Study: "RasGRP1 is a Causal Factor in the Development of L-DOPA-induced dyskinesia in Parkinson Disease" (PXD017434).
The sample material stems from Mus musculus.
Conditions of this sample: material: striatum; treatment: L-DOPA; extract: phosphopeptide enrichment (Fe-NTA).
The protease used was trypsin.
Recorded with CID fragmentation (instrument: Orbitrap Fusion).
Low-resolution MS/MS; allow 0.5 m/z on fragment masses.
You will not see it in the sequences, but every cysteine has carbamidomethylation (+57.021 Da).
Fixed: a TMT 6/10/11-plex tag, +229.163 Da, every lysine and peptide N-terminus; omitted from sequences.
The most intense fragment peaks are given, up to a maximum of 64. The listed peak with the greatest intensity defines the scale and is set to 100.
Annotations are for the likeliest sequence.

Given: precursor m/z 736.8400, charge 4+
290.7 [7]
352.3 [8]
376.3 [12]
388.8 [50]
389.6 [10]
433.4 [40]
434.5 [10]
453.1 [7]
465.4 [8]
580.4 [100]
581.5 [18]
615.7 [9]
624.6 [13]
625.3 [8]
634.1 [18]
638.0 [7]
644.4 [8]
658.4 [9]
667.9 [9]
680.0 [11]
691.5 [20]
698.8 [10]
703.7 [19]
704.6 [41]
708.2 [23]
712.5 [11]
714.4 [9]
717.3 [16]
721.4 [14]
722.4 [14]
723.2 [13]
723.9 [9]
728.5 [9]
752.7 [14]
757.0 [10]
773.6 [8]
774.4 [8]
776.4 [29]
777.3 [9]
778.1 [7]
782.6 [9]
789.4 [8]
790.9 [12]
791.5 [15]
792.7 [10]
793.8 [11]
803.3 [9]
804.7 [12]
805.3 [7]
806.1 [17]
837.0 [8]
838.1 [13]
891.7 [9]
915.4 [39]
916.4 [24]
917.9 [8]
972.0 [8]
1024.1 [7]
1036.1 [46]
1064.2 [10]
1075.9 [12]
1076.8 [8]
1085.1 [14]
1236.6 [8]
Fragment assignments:
mz,ion
376.3,y_1
433.4,y_2
580.4,y_3
290.7,y_3++
776.4,y_5
388.8,y_5++
453.1,y_6++
790.9,y_12++
658.4,b_4
915.4,b_7
1236.6,b_10
806.1,y_13-H3PO4++
634.1,b_11-H3PO4++
722.4,b_12-H2O++
972.0,b_17-H3PO4++
1036.1,b_18-H3PO4++
712.5,parent-H3PO4++++
434.5,y_2 isotope
581.5,y_3 isotope
777.3,y_5 isotope
916.4,b_7 isotope
Candidate: EDSPLGSPGS[Phospho]QPGT[Phospho]PDEQPVFGK
Match probability: 50%
Competing matches: EDSPLGS[Phospho]PGSQPGT[Phospho]PDEQPVFGK (25%); EDS[Phospho]PLGSPGSQPGT[Phospho]PDEQPVFGK (10%); another sequence or form (15%)
From protein: Ermin (Ermn, Q5EBJ4) | Protein's organism: Mus musculus